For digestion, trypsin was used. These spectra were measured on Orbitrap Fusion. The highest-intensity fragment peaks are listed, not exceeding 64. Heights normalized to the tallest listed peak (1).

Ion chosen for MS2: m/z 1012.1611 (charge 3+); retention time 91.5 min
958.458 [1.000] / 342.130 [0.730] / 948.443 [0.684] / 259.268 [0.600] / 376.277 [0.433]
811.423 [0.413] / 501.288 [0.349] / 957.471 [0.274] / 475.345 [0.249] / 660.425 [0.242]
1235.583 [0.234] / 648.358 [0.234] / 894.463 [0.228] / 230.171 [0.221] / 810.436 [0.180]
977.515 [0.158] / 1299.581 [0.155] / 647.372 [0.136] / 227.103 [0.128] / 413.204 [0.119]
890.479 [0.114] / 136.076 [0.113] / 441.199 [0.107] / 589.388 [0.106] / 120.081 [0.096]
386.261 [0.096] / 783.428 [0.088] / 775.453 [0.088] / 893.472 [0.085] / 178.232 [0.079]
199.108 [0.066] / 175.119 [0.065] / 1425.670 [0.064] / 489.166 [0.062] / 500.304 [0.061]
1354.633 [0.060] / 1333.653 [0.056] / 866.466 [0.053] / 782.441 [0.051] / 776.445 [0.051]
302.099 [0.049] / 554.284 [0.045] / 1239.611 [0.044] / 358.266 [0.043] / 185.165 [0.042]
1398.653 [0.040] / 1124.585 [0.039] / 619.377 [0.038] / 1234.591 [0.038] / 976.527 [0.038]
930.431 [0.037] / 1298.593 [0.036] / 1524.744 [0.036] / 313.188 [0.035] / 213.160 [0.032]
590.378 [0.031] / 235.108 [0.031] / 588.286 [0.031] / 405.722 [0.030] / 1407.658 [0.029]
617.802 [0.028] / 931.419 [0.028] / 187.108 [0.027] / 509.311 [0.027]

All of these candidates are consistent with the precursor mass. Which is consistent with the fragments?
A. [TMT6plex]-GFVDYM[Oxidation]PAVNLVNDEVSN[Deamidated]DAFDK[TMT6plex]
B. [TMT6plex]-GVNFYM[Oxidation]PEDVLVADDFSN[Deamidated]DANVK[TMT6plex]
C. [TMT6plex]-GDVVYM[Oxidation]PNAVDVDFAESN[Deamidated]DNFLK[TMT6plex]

B, peptide [TMT6plex]-GVNFYM[Oxidation]PEDVLVADDFSN[Deamidated]DANVK[TMT6plex]. Matched b and y ion counts: 4 for A, 18 for B and 3 for C.

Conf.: secure, 98%
Fragment ions: 120.081 imm. F | 136.076 imm. Y | 230.171 tag ion | 302.099 int(ADD) | 342.130 int(PED) | 358.266 a2 | 376.277 y1 | 386.261 b2 | 441.199 int(PEDV) | 475.345 y2 | 489.166 int(M[Oxidation]PED) | 500.304 b3 | 554.284 y8-NH3 2+ | 589.388 y3 | 619.377 a4 | 647.372 b4 | 660.425 y4 | 775.453 y5 | 782.441 a5 | 810.436 b5 | 890.479 y6 | 893.472 b6-CH4SO | 957.471 b6 | 977.515 y7 | 1124.585 y8 | 1234.591 b9-CH4SO | 1239.611 y9 | 1298.593 b9 | 1354.633 y10 | 1407.658 y11-H2O | 1425.670 y11 | 1524.744 y12